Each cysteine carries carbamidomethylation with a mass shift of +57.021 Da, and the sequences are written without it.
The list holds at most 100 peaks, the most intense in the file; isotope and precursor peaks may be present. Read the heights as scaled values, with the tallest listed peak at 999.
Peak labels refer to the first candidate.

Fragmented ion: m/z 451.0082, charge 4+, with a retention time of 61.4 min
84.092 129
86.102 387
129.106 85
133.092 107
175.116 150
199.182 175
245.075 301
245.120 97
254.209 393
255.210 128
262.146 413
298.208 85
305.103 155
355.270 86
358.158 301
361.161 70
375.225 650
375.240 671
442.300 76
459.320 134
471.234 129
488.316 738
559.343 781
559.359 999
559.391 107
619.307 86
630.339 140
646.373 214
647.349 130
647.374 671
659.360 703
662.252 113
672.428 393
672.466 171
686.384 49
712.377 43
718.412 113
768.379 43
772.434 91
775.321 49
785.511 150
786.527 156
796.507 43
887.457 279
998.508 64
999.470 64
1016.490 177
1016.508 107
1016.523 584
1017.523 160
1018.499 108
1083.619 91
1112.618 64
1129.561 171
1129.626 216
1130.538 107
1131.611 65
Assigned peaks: 175.12 (y1), 245.12 (y2-NH3), 262.15 (y2), 355.27 (b3), 358.16 (internal IDE), 375.24 (y3), 442.30 (b4), 488.32 (y4), 559.36 (y5), 659.36 (b6), 672.43 (y6), 772.43 (b7), 785.51 (y7), 887.46 (b8), 998.51 (b9-H2O), 999.47 (b9-NH3), 1016.51 (b9)
Proposed peptide: KLISCGIDELLALISR (99%)
Chemical formula: C79H141N21O24S | Share of listed intensity explained: 42% | Bond coverage: 12 of 15 | Protein: UPF0026 protein HP_0117 (HP_0117, P56080) | Observed mass: 1800.004 Da

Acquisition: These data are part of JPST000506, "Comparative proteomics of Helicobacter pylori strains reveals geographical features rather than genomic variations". Conditions of this sample: organism: Helicobacter pylori. The proteins had been digested by trypsin.